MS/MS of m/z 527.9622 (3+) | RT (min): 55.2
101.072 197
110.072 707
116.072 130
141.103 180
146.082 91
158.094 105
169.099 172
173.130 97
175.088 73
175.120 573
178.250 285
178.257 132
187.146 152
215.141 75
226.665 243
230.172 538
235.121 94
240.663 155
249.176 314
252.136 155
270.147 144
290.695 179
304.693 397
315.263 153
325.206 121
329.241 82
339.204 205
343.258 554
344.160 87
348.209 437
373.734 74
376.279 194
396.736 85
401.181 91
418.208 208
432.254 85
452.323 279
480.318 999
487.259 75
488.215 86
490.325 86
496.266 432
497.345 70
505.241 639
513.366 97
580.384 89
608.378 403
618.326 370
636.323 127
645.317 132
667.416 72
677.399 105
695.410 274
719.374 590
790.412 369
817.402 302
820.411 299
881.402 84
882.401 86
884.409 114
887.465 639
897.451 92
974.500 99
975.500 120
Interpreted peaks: y1 (175.120) | y4 (418.208) | y5 (505.241) | y6 (618.326) | y7 (719.374) | y8 (790.412) | y9 (887.465) | y10 (974.500) | b1 (343.258) | b2 (480.318) | b2^2 (240.663) | b3 (608.378) | b3^2 (304.693) | b4 (695.410) | b4^2 (348.209) | b5^2 (396.736) | b6^2 (432.254) | y1-NH3 (158.094) | y3-NH3 (344.160) | y4-NH3 (401.181) | y5-NH3 (488.215) | b4-H2O (677.399) | b4-H2O^2 (339.204) | a1 (315.263) | a2 (452.323) | a3 (580.384) | a4 (667.416) | int PA-CO (141.103) | int PA (169.099) | int TL-CO (187.146) | int TL (215.141) | int PAT-H2O (252.136) | int PAT (270.147) | immonium Q (101.072) | immonium H (110.072) | intact tag (230.172) | y10 isotope (975.500)
Possible peptides:
* [TMT6plex]-LHQSPATLSGGER (very strong, 99%)
Calculated mass: 1580.8474 Da
Mass error: +11.0 ppm
Share of listed intensity explained: 72%
Cleavages seen: 10 of 12
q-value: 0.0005

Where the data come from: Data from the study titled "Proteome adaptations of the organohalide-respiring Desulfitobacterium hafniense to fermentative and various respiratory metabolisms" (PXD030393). This one is from Desulfitobacterium hafniense DCB-2. Experimental condition: strain: DCB-2; material: cells; extract: OFF-Gel peptide fraction; fraction: 09. Enzyme: trypsin. The instrument in this experiment was Orbitrap Fusion Lumos; ions were fragmented by HCD.